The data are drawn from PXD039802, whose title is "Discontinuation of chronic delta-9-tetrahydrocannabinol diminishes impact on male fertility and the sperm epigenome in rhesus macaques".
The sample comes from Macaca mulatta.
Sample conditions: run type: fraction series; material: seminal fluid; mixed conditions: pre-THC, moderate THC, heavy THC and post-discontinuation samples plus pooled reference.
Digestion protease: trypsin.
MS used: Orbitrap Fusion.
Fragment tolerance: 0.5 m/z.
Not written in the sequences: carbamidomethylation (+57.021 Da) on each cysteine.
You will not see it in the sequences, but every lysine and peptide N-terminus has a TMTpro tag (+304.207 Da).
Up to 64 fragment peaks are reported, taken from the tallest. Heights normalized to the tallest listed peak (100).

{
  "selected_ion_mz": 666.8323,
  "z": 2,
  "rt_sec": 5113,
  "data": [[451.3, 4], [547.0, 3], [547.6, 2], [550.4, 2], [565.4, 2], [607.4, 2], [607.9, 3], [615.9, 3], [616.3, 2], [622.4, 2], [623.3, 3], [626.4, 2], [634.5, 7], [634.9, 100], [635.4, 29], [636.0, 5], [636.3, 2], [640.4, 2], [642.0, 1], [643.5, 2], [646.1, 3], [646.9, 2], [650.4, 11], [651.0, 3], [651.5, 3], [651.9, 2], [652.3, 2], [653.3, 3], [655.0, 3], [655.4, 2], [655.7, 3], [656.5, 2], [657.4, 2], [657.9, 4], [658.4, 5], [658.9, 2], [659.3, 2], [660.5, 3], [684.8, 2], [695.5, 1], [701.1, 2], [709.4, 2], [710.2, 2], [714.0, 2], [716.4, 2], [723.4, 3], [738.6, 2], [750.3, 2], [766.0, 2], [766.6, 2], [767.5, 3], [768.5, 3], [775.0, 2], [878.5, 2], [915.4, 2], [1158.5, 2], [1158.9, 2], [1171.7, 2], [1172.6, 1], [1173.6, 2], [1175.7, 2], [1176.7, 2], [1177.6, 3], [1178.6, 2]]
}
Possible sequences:
1. LFMEM[Oxidation]ADR	45%
2. LFM[Oxidation]EMADR	40%
These differ only in where the modification sits.
Observed mass: 1331.650 Da
Fragment annotation, taking the likeliest candidate: y(6) 768.5, b(7) 1158.5, y(6)-H2O 750.3, precursor-H2O 2+ 657.9